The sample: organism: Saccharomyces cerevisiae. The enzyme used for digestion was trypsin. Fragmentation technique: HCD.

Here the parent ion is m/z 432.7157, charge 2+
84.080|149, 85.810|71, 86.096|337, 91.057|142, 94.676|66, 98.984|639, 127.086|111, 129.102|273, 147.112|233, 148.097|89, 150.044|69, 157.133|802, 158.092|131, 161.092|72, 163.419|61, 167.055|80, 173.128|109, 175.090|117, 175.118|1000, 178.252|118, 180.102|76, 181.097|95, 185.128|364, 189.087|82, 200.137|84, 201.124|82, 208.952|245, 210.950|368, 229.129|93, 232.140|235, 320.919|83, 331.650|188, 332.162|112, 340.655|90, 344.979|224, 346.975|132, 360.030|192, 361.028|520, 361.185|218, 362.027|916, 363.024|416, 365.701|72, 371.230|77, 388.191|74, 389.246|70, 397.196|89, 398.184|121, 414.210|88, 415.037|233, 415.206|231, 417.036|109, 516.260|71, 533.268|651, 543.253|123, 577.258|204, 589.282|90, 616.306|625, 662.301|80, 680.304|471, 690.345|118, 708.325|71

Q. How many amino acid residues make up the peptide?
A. 8 residues.

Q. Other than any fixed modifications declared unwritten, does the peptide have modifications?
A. Yes; oxidation on M3.

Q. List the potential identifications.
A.
* ALM(ox)TAEGR: 0.99

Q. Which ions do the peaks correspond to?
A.
imm(L/I) 86.096
a2 157.133
y1-NH3 158.092
y1 175.118
b2 185.128
y2 232.140
y6-H2O^2 331.650
b3 332.162
y6^2 340.655
y3 361.185
y7-H2O^2 388.191
y7^2 397.196
y4-H2O 414.210
b4-H2O 415.206
y5 533.268
y6-CH4SO 616.306
y6-H2O 662.301
y6 680.304

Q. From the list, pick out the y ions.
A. y1, y2, y3, y5, y6 and y7.